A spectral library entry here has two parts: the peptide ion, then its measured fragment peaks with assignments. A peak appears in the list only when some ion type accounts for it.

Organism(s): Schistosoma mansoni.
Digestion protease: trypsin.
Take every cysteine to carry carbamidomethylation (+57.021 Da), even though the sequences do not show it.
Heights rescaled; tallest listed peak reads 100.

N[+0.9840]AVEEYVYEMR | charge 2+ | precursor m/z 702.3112
(102.055 5) (imm(E)) | (136.076 16) (imm(Y)) |
(143.118 6) (internal-AV-CO) | (159.077 25) (a2) |
(171.112 3) (internal-AV) | (175.119 18) (y1) |
(187.071 33) (b2) | (201.123 19) (internal-VE-CO) |
(229.118 17) (internal-VE) | (241.082 4) (internal-EE-H2O) |
(258.145 5) (a3) | (259.094 3) (internal-EE) |
(286.140 11) (b3) | (293.113 4) (internal-EY) |
(306.159 26) (y2) | (358.160 3) (internal-VEE) |
(435.201 6) (y3) | (544.224 3) (b5) |
(581.237 5) (y4-NH3) | (598.266 41) (y4) |
(697.335 32) (y5) | (860.394 73) (y6) |
(971.426 5) (y7-H2O) | (989.440 87) (y7) |
(1100.464 8) (y8-H2O) | (1118.482 100) (y8) |
(1217.545 10) (y9)
Probability correct: 0.98